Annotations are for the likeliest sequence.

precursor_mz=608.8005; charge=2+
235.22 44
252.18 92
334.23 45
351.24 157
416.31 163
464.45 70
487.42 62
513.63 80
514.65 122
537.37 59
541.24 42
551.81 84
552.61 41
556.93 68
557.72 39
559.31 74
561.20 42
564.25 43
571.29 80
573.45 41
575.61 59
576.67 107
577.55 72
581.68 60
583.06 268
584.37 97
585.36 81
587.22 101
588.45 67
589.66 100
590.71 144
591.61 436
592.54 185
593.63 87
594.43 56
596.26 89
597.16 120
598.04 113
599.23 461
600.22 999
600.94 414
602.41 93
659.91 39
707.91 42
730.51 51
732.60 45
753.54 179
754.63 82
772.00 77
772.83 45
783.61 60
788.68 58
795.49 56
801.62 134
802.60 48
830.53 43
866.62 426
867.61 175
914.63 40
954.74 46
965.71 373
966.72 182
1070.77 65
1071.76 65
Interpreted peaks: 537.37: y4; 753.54: y6; 866.62: y7; 965.71: y8; 252.18: b2; 351.24: b3; 464.45: b4; 795.49: b7; 1070.77: b9; 235.22: b2-NH3; 334.23: b3-NH3; 914.63: a8; 600.22: prec-H2O++; 754.63: y6 iso1; 867.61: y7 iso1; 966.72: y8 iso1
Leading candidate: NHVLSEDFQK 0.99
Modifications: none
Calculated mass: 1215.5884 Da
Error: -1.6 ppm
Explained intensity: 38%
Cleavages seen: 6 of 9
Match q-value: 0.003
Measured neutral mass: 1215.586 Da
Order taken from the database: N1-H2, S5-E6, F8-Q9

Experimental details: The analysed material came from Selaginella moellendorffii. Experimental condition: run type: fraction series; material: green tissue; extract: native protein extract, size exclusion chromatography; fraction: SEC fraction 04. The peptides come from proteins digested with trypsin. MS instrument: Orbitrap Fusion Lumos. Low-resolution MS/MS; allow 0.5 m/z on fragment masses.